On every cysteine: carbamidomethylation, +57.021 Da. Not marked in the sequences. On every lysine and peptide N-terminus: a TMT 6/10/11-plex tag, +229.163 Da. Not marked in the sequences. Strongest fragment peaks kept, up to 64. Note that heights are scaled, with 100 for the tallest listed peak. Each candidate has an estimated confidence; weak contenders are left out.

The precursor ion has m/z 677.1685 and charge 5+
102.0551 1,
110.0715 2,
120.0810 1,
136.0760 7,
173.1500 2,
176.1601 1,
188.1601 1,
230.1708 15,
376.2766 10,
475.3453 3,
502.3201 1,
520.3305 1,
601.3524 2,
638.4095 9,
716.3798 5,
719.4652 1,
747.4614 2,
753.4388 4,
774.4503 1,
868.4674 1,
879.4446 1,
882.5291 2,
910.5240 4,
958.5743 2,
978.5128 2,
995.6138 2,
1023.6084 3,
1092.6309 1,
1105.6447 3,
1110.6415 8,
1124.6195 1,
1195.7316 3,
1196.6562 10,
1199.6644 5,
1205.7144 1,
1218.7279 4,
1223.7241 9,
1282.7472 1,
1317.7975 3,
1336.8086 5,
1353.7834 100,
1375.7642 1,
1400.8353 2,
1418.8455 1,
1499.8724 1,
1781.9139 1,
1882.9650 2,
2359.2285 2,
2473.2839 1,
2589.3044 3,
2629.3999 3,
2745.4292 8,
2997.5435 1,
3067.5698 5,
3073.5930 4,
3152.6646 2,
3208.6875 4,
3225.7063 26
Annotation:
  376.28 y_1 +K
  475.35 y_2 +V
  638.41 y_3 +Y
  753.44 y_4 +D
  868.47 y_5 +D
  1282.75 y_7 +GK
  1353.78 y_8 +A
  1781.91 y_11 +NYE(na)
  1882.97 y_12 +T
  2359.23 y_16
  747.46 b_2 +CK
  910.52 b_3 +Y
  1023.61 b_4 +I
  1110.64 b_5 +S
  1223.72 b_6 +L
  1336.81 b_7 +I
  1499.87 b_8 +Y
  2629.40 b_16
  1092.63 b_5-H2O
  1205.71 b_6-H2O
  719.47 a_2
  882.53 a_3
  995.61 a_4
  1195.73 a_6
  601.35 internal AGKD
  136.08 Imm-Y
  230.17 whole tag
Proposed peptide: CKYISLIYTNYEAGKDDYVK, carrying a sodium ion in place of a proton (+21.982 Da) at an undetermined site
Confidence: 0.90
Other contenders: nothing close
From protein: Glutathione S-transferase P (GSTP1, P09211)
Protein positions: 102-121
Measured neutral mass: 3380.806 Da

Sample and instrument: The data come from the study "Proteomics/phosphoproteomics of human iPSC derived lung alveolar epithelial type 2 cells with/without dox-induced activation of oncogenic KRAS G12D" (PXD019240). The sample was sourced from Homo sapiens. Sample conditions: strain: iPSC line with NKX2-1 GFP and SFTPC tdTomato reporters; material: iPSC-derived alveolar epithelial type 2 cells; genotype: doxycycline-inducible KRAS G12D in AAVS1; extract: whole proteome; tmt mix: doxycycline vs vehicle. Proteolysis: trypsin. Instrument = Q Exactive HF-X. Note that fragments of known charge are reported as if singly charged.